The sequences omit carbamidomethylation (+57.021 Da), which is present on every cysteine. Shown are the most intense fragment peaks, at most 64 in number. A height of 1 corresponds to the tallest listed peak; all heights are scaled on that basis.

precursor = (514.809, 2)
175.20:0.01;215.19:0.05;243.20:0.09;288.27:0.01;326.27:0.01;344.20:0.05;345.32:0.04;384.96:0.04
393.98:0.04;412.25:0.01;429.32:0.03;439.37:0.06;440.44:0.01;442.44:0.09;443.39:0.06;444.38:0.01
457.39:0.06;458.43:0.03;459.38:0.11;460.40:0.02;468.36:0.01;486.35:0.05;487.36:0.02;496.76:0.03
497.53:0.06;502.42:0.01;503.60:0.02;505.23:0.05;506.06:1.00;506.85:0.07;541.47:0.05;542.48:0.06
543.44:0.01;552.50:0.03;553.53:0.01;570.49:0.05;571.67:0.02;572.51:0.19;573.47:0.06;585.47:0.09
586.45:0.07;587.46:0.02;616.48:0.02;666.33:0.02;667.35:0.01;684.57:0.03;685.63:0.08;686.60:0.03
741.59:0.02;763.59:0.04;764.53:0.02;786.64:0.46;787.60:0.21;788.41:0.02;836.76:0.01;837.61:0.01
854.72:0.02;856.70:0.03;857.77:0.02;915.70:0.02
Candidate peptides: {"LETIINGIR": "near certain, 99%"}
Modifications: none
Calculated monoisotopic mass: 1027.6026 Da
Intensity explained: 75%
Cleavages seen: 7 of 8
From protein: Uncharacterized protein GRXc5-1 (GRXc5-2, D8RV58)
Position in protein: 118-126
Protein's organism: Selaginella moellendorffii
Fragment ions: {"175.20": "y1", "215.19": "a2", "243.20": "b2", "288.27": "y2", "344.20": "b3", "345.32": "y3", "393.98": "y7^2+", "439.37": "b4-H2O", "440.44": "b4-H2O isotope", "442.44": "y4-NH3", "457.39": "b4", "459.38": "y4", "460.40": "y4 isotope", "506.06": "precursor-H2O^2+", "542.48": "a5", "552.50": "b5-H2O", "553.53": "b5-H2O isotope", "570.49": "b5", "571.67": "b5 isotope", "572.51": "y5", "573.47": "y5 isotope", "684.57": "b6", "685.63": "y6", "686.60": "y6 isotope", "786.64": "y7", "787.60": "y7 isotope", "854.72": "b8"}

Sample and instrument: The sample was prepared from Selaginella moellendorffii. Conditions of this sample: run type: fraction series; material: green tissue; extract: native protein extract, size exclusion chromatography; fraction: SEC fraction 30. Protease for the digest: trypsin. For these measurements the instrument was Orbitrap Fusion Lumos. The fragment scans are low resolution (about ±0.5 m/z).